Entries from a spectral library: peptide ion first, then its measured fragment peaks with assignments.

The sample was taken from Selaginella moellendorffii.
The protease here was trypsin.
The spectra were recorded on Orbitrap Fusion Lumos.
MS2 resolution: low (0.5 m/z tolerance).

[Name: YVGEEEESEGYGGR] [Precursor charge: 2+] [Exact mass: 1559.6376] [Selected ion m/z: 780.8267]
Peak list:
1) [235.20, 14] = a2
2) [509.41, 25] = y5
3) [638.48, 16] = y6
4) [641.42, 14]
5) [649.88, 27] = y12^2
6) [707.39, 16] = b6
7) [715.24, 16]
8) [722.64, 16]
9) [725.44, 30] = y7
10) [726.38, 18] = y7 M+1
11) [727.82, 18]
12) [741.63, 19]
13) [743.26, 15]
14) [744.71, 29]
15) [745.64, 15]
16) [748.77, 47]
17) [749.51, 25]
18) [750.42, 19]
19) [754.12, 44]
20) [758.97, 38]
21) [760.61, 40]
22) [761.61, 28]
23) [762.91, 100]
24) [763.78, 50]
25) [764.69, 31]
26) [765.46, 24]
27) [767.28, 19]
28) [768.30, 43]
29) [769.32, 27]
30) [770.52, 35]
31) [772.21, 70] = p-H2O^2
32) [836.61, 18] = b7 or y8-H2O
33) [854.56, 49] = y8
34) [885.62, 23]
35) [923.75, 19]
36) [983.61, 24] = y9
37) [984.66, 20]
38) [1112.85, 45]
39) [1298.76, 79] = y12
40) [1299.85, 30] = y12 M+1
Match probability: 0.99